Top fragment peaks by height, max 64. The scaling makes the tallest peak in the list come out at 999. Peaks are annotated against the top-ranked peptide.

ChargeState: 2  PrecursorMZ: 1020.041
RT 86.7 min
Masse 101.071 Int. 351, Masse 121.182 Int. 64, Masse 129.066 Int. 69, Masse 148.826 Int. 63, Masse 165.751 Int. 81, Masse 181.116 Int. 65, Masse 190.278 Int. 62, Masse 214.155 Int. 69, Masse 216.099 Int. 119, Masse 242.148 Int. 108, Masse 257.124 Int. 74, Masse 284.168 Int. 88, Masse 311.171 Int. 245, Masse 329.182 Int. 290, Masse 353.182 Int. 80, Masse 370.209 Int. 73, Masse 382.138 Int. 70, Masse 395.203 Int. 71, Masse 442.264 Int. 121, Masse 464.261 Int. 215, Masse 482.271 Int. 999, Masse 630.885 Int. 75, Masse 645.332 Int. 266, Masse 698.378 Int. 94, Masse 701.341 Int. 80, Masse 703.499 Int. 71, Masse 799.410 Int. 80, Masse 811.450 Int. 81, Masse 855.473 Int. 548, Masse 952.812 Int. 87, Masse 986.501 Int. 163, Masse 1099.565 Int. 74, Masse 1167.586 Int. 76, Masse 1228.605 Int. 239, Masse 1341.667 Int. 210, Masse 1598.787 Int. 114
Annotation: 284.168: y2 +EK[Label:13C(6)15N(2)], 482.271: y4 +PT, 645.332: y5 +Y, 855.473: y7 +PL, 986.501: y8 +M, 1228.605: y10 +NQ, 799.410: y13++ +QQL, 329.182: b3 +ISQ, 442.264: b4 +I, 698.378: b6 +QQ, 464.261: y4-H2O, 311.171: b3-H2O, 1167.586: b10-NH3, 214.155: int(QI-CO), 216.099: int(SQ), 242.148: int(QI), 257.124: int(QQ), 370.209: int(QIQ), 101.071: imm Q
Putative peptide: ISQIQQLNQMPLYPTEK[Label:13C(6)15N(2)]
ID confidence: high
Formula: C84[13C]6H147N21[15N]2O28S | Monoisotopic mass: 2038.0649 Da | Explained intensity: 75% | Bond coverage: 9 of 16 | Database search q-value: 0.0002 | Protein: RNA helicase aquarius (AQR, O60306) | Location: 415-431 | Organism: Homo sapiens | Order not shown by the fragments: I1-Q3, N8-Q9, P11-L12, P14-T15, E16-K17

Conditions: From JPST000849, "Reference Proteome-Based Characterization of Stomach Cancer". Derived from Homo sapiens. Sample conditions: strain: SNU-1; material: cells; health: stomach cancer; fraction: fraction 7. Digestion: trypsin. The fragmentation method was HCD, and the measurements were made on Q Exactive.